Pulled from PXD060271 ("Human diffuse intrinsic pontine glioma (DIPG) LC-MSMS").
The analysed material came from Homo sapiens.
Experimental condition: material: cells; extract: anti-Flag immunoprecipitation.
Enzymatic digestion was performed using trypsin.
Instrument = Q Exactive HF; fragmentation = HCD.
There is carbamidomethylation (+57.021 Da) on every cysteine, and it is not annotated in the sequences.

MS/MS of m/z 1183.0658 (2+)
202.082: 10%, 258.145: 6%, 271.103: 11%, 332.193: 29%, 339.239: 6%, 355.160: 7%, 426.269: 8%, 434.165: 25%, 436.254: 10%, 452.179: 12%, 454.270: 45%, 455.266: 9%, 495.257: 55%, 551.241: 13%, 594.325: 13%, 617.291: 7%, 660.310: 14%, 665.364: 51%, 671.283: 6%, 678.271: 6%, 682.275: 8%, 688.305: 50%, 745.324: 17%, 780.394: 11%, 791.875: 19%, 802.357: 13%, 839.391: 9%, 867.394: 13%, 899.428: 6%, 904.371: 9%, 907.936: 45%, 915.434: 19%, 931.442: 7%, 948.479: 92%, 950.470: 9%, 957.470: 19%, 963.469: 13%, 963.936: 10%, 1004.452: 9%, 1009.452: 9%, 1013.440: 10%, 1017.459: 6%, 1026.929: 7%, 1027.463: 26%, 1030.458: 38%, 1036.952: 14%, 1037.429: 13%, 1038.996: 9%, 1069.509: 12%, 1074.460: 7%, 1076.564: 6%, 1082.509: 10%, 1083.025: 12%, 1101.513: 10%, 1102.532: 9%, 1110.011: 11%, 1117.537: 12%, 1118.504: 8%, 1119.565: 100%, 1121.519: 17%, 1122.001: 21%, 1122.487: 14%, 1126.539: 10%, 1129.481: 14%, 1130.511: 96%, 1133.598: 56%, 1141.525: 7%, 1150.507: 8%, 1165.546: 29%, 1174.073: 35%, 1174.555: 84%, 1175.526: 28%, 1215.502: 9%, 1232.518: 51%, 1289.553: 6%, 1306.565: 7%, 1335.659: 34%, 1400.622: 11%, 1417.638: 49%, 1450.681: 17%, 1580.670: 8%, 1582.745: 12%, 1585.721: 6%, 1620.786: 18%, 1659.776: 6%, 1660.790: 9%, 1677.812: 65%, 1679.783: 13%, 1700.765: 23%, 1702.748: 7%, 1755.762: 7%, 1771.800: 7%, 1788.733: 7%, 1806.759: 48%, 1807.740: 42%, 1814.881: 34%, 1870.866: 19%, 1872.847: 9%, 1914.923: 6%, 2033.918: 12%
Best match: NSSYVHGGLDSN(+0.98)GKPADAVYGQK
ID confidence: 99%
Mods: deamidation on N12 | Elemental formula: C101H153N29O37 | Bond coverage: 18 of 22 | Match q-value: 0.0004 | Measured neutral mass: 2364.117 Da
Ion assignments:
ion	m/z
y3	332.193
y4	495.257
y5	594.325
y6	665.364
y7	780.394
y9	948.479
y10	1076.564
y11	1133.598
y13	1335.659
y14	1450.681
y16	1620.786
y17	1677.812
y18	1814.881
y18²⁺	907.936
y19²⁺	957.470
y20²⁺	1038.996
y21²⁺	1082.509
b2	202.082
b4	452.179
b5	551.241
b6	688.305
b7	745.324
b8	802.357
b9	915.434
b10	1030.458
b12	1232.518
b13	1289.553
b14	1417.638
b16	1585.721
b17	1700.765
b18	1771.800
b19	1870.866
b20	2033.918
b20²⁺	1017.459
b22²⁺	1110.011
y2-NH3	258.145
y9-NH3	931.442
y17-H2O	1659.776
y17-NH3	1660.790
y18-NH3²⁺	899.428
y22-NH3²⁺	1117.537
b3-H2O	271.103
b4-H2O	434.165
b6-NH3	671.283
b10-NH3	1013.440
b12-NH3	1215.502
b14-NH3	1400.622
a6	660.310
parent-NH3²⁺	1174.555
PADA internal	355.160
PADAVY internal	617.291